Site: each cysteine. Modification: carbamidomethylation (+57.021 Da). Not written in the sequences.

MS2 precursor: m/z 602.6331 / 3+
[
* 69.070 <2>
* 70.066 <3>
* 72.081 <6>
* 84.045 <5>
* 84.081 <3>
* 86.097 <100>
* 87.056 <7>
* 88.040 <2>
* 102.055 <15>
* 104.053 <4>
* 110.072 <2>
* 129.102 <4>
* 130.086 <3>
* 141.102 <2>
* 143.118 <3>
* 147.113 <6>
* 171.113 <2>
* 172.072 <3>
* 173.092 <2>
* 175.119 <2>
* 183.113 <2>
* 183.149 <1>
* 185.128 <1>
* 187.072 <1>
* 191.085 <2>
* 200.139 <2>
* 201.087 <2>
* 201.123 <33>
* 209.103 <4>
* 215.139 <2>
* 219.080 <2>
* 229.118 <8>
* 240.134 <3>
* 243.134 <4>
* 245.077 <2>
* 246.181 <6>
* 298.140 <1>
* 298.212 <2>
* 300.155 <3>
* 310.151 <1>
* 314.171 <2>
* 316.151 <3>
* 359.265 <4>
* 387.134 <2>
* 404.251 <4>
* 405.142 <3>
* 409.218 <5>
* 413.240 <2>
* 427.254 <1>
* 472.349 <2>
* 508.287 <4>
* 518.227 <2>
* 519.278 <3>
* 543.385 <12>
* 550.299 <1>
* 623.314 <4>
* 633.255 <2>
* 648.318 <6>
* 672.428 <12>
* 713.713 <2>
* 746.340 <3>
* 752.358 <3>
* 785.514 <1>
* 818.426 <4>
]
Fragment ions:
* 84.045 = E-H2O immonium
* 84.081 = K-NH3 immonium
* 86.097 = L/I immonium
* 88.040 = a1
* 102.055 = E immonium
* 104.053 = M immonium
* 129.102 = y1-H2O
* 130.086 = y1-NH3
* 143.118 = internal GL-CO
* 147.113 = y1
* 171.113 = internal GL
* 187.072 = internal GE
* 191.085 = internal SM-CO
* 201.123 = a2
* 215.139 = internal EI-CO
* 219.080 = internal SM
* 229.118 = b2
* 243.134 = internal EI
* 245.077 = internal ED
* 298.140 = b3-H2O
* 300.155 = internal GEI
* 316.151 = b3
* 404.251 = y4
* 405.142 = internal SMGE
* 413.240 = internal GEIL
* 519.278 = y5
* 633.255 = b6
* 648.318 = y6
* 746.340 = b7
* 818.426 = y8
Peptide: DISMGEILEGLEDGSLK [0.99]
Modified residues: none
Elemental formula: C76H128N18O30S
Precursor error: +0.6 ppm
Intensity explained: 68%
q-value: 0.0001
From protein: Branched-chain-amino-acid transaminase (CNAG_05664, J9W4B8)
Organism: Cryptococcus neoformans
Precursor neutral mass: 1804.877 Da
Residues the ladder does not order: D1-I2, M4-E6, L8-E9, G10-L11, G14-L16
Another precursor seems to contribute: HATVVDEPIKDMLGNIEALLVK (4+), giving b2 209.103, y2 246.181, b3 310.151, y3 359.265, b4 409.218, y4 472.349, b5 508.287, y5 543.385, b6 623.314, y6 672.428, b7 752.358, y7 785.514

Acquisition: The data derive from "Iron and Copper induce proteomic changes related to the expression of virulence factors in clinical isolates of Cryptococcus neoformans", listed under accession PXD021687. Source species: Cryptococcus neoformans VNI. Conditions of this sample: strain: clinical isolate 2807 (VNI); material: cytoplasmic protein extract of yeast cells; medium: minimal medium. Proteolytic enzyme: trypsin. Acquisition was done on Q Exactive HF.